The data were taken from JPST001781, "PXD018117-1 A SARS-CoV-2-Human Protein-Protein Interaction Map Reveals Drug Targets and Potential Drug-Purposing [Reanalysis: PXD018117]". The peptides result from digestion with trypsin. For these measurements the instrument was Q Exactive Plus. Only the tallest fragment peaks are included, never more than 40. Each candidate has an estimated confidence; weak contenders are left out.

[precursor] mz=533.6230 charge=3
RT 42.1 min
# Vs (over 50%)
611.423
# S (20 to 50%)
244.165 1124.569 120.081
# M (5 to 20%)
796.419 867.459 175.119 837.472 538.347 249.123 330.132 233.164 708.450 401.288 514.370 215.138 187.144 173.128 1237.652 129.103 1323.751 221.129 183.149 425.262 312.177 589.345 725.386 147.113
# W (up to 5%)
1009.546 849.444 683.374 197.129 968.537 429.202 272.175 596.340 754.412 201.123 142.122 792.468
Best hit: ITFIDGDEGILLHR
Reliability: 0.99
Modifications: none | Chemical formula: C72H115N19O22 | Theoretical neutral mass: 1597.8464 Da | Precursor error: +0.5 ppm | Intensity explained: 29% | Cleavages seen: 9 of 13 | Observed mass: 1597.847 Da
Annotated peaks:
y10 1124.569
imm(F) 120.081
y1 175.119
y4 538.347
y6 708.450
b2 215.138
a2 187.144
y11 1237.652
y3 425.262
y2 312.177
y9 1009.546
b2-H2O 197.129